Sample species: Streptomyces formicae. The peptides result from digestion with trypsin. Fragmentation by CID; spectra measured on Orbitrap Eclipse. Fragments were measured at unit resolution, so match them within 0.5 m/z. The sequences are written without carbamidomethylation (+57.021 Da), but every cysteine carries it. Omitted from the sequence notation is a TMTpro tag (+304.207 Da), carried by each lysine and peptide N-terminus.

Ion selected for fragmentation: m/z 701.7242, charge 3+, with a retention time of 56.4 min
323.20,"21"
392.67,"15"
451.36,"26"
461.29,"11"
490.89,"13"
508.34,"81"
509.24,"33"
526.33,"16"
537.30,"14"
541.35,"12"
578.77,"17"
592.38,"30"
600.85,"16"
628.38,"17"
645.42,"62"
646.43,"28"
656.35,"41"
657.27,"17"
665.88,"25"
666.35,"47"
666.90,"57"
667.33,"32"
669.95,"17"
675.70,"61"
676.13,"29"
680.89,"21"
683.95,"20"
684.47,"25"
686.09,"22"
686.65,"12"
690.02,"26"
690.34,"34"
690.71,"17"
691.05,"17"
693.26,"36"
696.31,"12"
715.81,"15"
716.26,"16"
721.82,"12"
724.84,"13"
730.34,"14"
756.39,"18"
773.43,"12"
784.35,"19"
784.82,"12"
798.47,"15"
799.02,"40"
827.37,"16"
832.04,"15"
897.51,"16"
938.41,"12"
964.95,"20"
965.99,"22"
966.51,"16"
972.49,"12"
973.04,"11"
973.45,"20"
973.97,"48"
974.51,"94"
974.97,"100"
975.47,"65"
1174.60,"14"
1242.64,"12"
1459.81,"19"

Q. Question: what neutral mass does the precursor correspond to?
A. 2102.151 Da, where the mass equals 3 times (m/z − 1.00728).

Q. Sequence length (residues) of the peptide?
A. It has 13 residues.

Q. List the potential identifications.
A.
* HVDQLTANFQHGK [confident, 99%]

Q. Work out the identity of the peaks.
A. 508.34 y2, 645.42 y3, 666.35 b9^2, 656.35 b3, 509.24 y2 iso1, 592.38 b8^2, 646.43 y3 iso1, 451.36 y1, 323.20 y3^2, 784.35 b4, 756.39 y4-NH3 or a4, 657.27 b3 iso1, 628.38 a3 or y3-NH3, 827.37 b12^2, 897.51 b5, 526.33 b7-H2O^2, 392.67 b4^2, 798.47 b11^2, 730.34 b10^2, 490.89 b6-H2O^2, 724.84 y10^2, 773.43 y4, 541.35 b2

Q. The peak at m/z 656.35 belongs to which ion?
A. Ion: b3. m/z: 656.35. Corresponds to the first 3 residues (HVD), charge 1+.

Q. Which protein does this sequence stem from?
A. Putative tellurium resistance protein (KY5_7943c, A0A291QML5), residues 111 to 123.

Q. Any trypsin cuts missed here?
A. None present.